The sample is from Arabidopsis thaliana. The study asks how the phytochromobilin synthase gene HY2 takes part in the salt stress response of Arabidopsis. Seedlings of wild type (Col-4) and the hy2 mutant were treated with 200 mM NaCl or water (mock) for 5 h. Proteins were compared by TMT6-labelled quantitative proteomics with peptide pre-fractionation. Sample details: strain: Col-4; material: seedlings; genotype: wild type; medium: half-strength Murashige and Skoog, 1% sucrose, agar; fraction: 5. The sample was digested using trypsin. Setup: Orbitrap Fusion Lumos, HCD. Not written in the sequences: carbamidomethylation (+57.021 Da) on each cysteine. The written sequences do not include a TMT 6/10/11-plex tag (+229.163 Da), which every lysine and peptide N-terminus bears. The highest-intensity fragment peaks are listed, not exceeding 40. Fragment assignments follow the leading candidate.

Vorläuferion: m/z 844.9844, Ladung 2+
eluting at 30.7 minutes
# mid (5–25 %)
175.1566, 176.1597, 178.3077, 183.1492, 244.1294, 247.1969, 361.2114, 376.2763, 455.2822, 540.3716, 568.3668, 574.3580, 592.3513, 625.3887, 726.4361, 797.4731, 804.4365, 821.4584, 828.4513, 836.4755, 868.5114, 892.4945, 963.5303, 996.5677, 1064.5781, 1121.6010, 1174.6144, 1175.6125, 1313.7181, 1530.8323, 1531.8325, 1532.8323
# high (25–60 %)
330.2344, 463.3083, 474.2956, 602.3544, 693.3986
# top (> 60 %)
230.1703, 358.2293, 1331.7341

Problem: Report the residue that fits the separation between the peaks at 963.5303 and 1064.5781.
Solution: A gap of 101.0478 fits threonine (T), residue mass 101.0477.

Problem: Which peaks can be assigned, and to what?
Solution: {"376.2763": "y1+ +K", "463.3083": "y2+ +S", "592.3513": "y3+ +E", "693.3986": "y4+ +T", "821.4584": "y5+ +Q", "892.4945": "y6+ +A", "963.5303": "y7+ +A", "1064.5781": "y8+ +T", "1121.6010": "y9+ +G", "1331.7341": "y11+ +PI", "358.2293": "b1+ +Q", "455.2822": "b2+ +P", "568.3668": "b3+ +I", "625.3887": "b4+ +G", "726.4361": "b5+ +T", "797.4731": "b6+ +A", "868.5114": "b7+ +A", "996.5677": "b8+ +Q", "804.4365": "y5-NH3+", "1313.7181": "y11-H2O+", "330.2344": "a1+", "540.3716": "a3+", "836.4755": "prec-NH3++", "244.1294": "int(TAA)", "230.1703": "intact tag"}

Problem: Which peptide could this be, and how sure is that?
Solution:
* QPIGTAAQTESK, 0.99